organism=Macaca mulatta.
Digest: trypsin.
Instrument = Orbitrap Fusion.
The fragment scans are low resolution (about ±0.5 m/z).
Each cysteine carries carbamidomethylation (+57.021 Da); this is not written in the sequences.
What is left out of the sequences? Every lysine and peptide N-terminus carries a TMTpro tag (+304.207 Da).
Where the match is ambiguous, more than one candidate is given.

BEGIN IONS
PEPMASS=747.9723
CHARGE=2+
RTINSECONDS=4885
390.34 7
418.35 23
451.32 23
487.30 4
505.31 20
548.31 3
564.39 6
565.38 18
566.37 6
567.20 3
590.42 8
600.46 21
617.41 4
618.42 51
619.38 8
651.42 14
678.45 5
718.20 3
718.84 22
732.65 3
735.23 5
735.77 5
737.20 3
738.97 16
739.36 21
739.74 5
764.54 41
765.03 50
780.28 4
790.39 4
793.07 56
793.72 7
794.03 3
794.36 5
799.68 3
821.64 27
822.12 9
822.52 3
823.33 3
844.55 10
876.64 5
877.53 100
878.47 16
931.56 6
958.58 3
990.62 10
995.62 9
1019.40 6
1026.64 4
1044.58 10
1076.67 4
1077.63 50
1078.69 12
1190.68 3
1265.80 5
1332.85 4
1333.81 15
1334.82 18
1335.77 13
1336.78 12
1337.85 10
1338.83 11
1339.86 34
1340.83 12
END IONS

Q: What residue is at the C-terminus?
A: Lysine (K)

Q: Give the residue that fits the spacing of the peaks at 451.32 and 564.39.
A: Difference 113.07, in line with leucine or isoleucine (L/I) (residue mass 113.08).

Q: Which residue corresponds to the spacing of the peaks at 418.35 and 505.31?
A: Taking the difference yields 86.96, in agreement with serine (S), residue mass 87.03.

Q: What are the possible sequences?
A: ISLPESLK
Chance of being right: 99%

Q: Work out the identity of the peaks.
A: a1 at 390.34 | b1 at 418.35 | y1 at 451.32 | b2-H2O at 487.30 | b2 at 505.31 | y2 at 564.39 | a3 at 590.42 | b3-H2O at 600.46 | b3 at 618.42 | b3 isotope at 619.38 | y3 at 651.42 | p-H2O++ at 738.97 | b5 at 844.55 | y5 at 877.53 | y5 isotope at 878.47 | b6 at 931.56 | y6 at 990.62 | b7-H2O at 1026.64 | b7 at 1044.58 | y7 at 1077.63 | y7 isotope at 1078.69